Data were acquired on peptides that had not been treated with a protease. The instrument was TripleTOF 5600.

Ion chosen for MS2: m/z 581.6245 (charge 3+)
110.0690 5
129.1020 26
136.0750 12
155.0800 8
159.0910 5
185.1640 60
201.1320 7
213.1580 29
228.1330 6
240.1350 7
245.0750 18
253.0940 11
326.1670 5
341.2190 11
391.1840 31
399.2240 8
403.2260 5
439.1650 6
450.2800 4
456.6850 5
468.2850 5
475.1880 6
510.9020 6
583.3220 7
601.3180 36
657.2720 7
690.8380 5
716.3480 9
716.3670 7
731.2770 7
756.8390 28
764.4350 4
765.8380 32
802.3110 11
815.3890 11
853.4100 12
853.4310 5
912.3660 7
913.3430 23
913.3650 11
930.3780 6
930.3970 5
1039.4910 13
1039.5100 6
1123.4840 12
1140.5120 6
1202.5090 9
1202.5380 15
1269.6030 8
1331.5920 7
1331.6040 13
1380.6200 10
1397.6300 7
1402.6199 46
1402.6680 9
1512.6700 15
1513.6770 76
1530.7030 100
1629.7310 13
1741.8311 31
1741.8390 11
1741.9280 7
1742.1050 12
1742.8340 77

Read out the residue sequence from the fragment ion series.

Charge 3+ and m/z 581.6245 put the neutral mass of the precursor at 1741.852 Da.

y ions, from the C-terminus, starting at water plus a proton (19.018):
y(n) 391.1840: +372.1662 = a gap consistent with W + W
y(n) 601.3180: +210.1340 = a gap consistent with L/I + P
y(n) 716.3480: +115.0300 = D
y(n) 853.4100: +137.0620 = H
y(n) 1039.4910: +186.0810 = W
y(n) 1202.5380: +163.0470 = Y
y(n) 1331.5920: +129.0540 = E
y(n) 1402.6199: +71.0279 = A
y(n) 1629.7310: +227.1111 = a gap consistent with L/I + N, or Q + V
MH+ exceeds the last y ion by 113.13, corresponding to L/I

b series | from N-terminus | start H+ (1.007):
b2 213.1580: +212.1507 = a gap consistent with L/I + V
b3 341.2190: +128.0610 = Q

Between the cleavages of b 213.1580 and y 1629.7310, by the precursor mass: 99.02 = V

So far the sequence reads LVQAEYWHD[210.1340 Da][372.1662 Da], with masses in place of the unread parts. Read L as L or I.

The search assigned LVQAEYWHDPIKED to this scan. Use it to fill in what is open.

- PI: calculated 210.137, observed 210.1340
- KED: calculated 372.164, observed 372.1662
Peptide mass: 1741.831 Da (calculated).

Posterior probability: 99%
Interpreted peaks: imm H (110.0690) | imm Y (136.0750) | imm W (159.0910) | a2 (185.1640) | b2 (213.1580) | int(VQ) (228.1330) | y2-H2O (245.0750) | int(HD) (253.0940) | int(DPI) (326.1670) | b3 (341.2190) | y3 (391.1840) | int(PIKE) (468.2850) | y12³⁺ (510.9020) | y5-H2O (583.3220) | y5 (601.3180) | y10-H2O²⁺ (657.2720) | y6 (716.3480) | y12-H2O²⁺ (756.8390) | y12²⁺ (765.8380) | y13²⁺ (815.3890) | y7 (853.4100) | y8 (1039.4910) | y9 (1202.5380) | y10 (1331.5920) | y11 (1402.6199) | y12-H2O (1512.6700) | y12-NH3 (1513.6770) | y12 (1530.7030) | y13 (1629.7310) | p (1742.8340)